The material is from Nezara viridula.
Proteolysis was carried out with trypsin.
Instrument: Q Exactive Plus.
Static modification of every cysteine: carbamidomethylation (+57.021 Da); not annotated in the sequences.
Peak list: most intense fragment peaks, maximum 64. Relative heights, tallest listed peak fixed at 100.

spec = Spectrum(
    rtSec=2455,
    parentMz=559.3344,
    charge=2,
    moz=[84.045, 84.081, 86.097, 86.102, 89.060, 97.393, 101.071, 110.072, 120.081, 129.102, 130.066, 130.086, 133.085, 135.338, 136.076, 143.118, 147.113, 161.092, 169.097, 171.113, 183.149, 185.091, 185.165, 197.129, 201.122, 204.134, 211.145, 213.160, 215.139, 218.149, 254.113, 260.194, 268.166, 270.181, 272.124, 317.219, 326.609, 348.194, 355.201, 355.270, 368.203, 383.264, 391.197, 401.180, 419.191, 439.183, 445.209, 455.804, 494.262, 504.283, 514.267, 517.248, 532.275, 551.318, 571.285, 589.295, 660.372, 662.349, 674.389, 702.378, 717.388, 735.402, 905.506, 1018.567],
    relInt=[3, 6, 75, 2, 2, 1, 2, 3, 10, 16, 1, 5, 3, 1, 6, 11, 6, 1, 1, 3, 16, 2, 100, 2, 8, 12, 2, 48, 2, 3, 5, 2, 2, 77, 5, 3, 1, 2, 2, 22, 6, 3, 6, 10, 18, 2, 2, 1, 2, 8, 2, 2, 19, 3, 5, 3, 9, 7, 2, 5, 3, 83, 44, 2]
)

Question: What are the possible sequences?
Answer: VIGIPSSFIKG
Reliability: 99%

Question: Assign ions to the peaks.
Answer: a2+ = 185.165, y7+ = 735.402, b3+ = 270.181, imm(L/I) = 86.097, b2+ = 213.160, y9+ = 905.506, a4+ = 355.270, int(PSSFI) = 532.275, int(PSSF) = 419.191, int(IP-CO) = 183.149, y2+ = 204.134, int(IG-CO) = 143.118, imm(F) = 120.081, int(PSSFIK) = 660.372, imm(K-NH3) = 84.081, y7++ = 368.203, int(PSS) = 272.124, int(PSS-H2O) = 254.113, int(IG) = 171.113, y3+ = 317.219, b4+ = 383.264, y7-H2O+ = 717.388, y5+ = 551.318, int(PS) = 185.091, int(IP) = 211.145, int(GIP) = 268.166, int(SFI) = 348.194

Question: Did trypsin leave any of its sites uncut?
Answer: After K10; 1 in total.

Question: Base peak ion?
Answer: m/z 185.165 is due to a2+, that is, the first 2 residues (VI), charge 1+, minus CO.